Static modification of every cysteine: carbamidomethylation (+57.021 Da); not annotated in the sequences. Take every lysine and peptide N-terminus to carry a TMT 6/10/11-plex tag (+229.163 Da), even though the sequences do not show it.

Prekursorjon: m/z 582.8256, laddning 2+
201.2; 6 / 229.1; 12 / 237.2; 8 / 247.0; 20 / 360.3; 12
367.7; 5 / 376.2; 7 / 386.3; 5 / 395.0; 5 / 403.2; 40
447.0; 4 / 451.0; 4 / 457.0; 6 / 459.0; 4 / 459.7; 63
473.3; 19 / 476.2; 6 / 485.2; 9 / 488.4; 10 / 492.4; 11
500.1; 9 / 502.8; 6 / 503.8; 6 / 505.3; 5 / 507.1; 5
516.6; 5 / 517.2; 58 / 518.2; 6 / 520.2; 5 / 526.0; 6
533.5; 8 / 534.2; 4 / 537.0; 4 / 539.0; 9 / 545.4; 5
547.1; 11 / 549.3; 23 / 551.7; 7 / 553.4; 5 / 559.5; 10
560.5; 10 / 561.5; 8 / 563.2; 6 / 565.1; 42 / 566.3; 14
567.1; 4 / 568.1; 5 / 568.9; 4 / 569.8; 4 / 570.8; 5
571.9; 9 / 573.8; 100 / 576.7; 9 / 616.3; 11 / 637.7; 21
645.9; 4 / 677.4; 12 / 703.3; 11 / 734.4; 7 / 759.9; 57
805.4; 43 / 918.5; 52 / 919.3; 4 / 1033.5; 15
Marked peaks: [(247.0, "y2 +DL"), (360.3, "y3 +L"), (616.3, "y6 +QGA"), (386.3, "b2 +GV"), (549.3, "b3 +Y"), (677.4, "b4 +Q"), (734.4, "b5 +G"), (805.4, "b6 +A"), (918.5, "b7 +L"), (1033.5, "b8 +D"), (229.1, "y2-H2O"), (573.8, "prec-H2O²⁺"), (919.3, "b7 M+1")]
Best hit: GVYQGALDL
ID confidence: confident
Could also be: nothing close
PTMs: only the fixed ones
Calculated mass: 1163.6389 Da
Intensity explained: 35%
Bond coverage: 7 of 8
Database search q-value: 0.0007
Source protein: E3 ubiquitin/ISG15 ligase TRIM25 (Trim25, Q6P7B3)
Residues: 335-343
Protein's organism: Rattus norvegicus
Measured neutral mass: 1163.637 Da
Specificity: one end was not made by the enzyme

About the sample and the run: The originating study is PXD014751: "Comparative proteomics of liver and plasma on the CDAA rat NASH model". The origin of the sample is Rattus norvegicus. The sample: strain: Han Wistar (RjHan:WI); time: 12 weeks on diet; diet: CDAA and CSAA animals mixed in one TMT plex. The enzyme used for digestion was trypsin. Which instrument and fragmentation? Orbitrap Fusion Lumos and CID. The fragment scans are low resolution (about ±0.5 m/z).